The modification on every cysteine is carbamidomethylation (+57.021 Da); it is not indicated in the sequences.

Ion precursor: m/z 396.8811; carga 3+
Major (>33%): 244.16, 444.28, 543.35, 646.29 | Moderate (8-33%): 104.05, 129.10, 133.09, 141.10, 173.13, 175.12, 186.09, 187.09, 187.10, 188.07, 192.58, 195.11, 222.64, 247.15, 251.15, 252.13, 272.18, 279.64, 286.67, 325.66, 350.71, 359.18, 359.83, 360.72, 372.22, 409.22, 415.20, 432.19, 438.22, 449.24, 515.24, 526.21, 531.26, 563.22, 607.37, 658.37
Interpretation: MKGDVDVSLPK
Confidence: 95%
Mods: none | Theoretical neutral mass: 1187.6220 Da | Share of listed intensity explained: 53% | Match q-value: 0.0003 | From protein: Neuroblast differentiation-associated protein AHNAK (AHNAK, Q09666) | Protein positions: 4143-4153 | Organism: Homo sapiens | Order not fixed by the main ion series: M1-D4, S8-L9, P10-K11
Fragment matches: 104.05 (immonium M); 129.10 (y1-H2O); 222.64 (y4++); 244.16 (y2); 272.18 (y5++); 432.19 (b4); 444.28 (y4); 531.26 (b5); 543.35 (y5); 646.29 (b6); 658.37 (y6)

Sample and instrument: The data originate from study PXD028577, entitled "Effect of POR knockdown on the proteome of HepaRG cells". Species of origin: Homo sapiens. Sample details: strain: HepaRG; material: differentiated HepaRG cells. Proteins were digested with trypsin. Source instrument: 6550 iFunnel Q-TOF LC/MS.